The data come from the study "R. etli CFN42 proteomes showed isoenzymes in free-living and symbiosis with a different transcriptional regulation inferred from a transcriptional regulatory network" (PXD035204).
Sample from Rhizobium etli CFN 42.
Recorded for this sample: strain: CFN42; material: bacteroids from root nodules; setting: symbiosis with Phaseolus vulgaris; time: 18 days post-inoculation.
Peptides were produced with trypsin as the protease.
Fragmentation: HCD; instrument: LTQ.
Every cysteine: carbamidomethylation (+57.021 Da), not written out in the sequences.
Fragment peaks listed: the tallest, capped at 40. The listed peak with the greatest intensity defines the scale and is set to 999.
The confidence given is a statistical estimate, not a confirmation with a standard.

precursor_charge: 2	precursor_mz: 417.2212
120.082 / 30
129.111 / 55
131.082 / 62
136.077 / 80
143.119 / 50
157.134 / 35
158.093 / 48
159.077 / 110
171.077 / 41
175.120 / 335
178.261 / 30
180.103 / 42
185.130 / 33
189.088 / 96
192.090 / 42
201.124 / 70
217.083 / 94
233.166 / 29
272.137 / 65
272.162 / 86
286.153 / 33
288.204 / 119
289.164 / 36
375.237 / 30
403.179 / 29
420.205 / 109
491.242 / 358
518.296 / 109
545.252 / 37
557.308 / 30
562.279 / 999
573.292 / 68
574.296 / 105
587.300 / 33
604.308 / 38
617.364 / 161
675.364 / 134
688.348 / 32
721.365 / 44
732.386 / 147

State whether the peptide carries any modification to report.
No, none to report.

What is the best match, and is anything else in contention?
TGIAAMNR
Certainty: 99%

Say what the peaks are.
562.279 [y5]; 491.242 [y4]; 175.120 [y1]; 732.386 [y7]; 675.364 [y6]; 159.077 [b2]; 420.205 [y3]; 272.162 [b3]; 272.137 [y2-NH3]; 131.082 [a2]; 158.093 [y1-NH3]; 545.252 [y5-NH3]; 289.164 [y2]; 157.134 [int IA-CO]; 185.130 [int IA]; 403.179 [y3-NH3]

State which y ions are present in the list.
y1, y2, y3, y4, y5, y6 and y7.